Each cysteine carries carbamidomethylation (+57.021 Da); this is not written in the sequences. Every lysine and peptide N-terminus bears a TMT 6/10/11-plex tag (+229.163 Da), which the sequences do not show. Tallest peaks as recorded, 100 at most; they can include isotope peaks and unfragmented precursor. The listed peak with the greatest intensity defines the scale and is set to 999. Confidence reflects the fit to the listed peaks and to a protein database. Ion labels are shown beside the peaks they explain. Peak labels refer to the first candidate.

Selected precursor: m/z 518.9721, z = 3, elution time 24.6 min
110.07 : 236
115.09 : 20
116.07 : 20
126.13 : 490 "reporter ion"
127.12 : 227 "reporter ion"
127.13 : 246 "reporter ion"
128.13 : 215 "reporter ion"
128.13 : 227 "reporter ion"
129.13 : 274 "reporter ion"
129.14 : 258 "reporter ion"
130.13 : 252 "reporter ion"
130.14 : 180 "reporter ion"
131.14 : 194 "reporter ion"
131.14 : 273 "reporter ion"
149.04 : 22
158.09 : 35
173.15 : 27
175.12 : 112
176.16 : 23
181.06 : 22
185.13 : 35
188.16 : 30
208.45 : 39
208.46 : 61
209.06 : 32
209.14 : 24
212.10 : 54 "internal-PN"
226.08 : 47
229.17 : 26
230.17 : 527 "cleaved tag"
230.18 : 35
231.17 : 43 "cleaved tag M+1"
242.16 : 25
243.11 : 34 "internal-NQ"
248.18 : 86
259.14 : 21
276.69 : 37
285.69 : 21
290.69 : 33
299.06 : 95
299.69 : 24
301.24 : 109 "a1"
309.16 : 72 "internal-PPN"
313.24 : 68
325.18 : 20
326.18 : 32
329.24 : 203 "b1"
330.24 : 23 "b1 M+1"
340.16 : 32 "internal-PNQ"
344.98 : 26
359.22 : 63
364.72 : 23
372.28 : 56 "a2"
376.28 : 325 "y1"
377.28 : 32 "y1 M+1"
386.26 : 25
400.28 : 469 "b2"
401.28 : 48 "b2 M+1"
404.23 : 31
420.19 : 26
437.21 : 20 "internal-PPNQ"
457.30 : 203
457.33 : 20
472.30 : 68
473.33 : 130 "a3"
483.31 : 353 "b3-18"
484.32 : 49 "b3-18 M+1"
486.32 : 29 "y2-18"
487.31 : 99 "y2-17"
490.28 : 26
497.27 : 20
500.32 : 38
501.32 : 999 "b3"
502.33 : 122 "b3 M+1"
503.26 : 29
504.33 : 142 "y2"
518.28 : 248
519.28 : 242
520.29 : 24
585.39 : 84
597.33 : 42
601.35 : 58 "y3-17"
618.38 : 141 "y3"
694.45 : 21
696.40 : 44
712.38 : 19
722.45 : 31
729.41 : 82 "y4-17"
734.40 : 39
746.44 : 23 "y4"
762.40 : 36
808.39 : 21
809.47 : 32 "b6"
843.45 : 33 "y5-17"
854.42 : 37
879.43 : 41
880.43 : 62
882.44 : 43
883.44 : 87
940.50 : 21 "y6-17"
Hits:
1. VATPPNQNQK - 0.99
Mods: only the fixed ones
Formula: C62[13C]8H117N17[15N]2O20
Cleavages seen: 7 of 9
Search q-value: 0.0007
From protein: Transmembrane protein 214 (TMEM214, Q6NUQ4)
Position in protein: 95-104
Protein's organism: Homo sapiens

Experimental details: The biological material was derived from Homo sapiens. enzyme=trypsin. Recorded with HCD fragmentation (instrument: Q Exactive HF).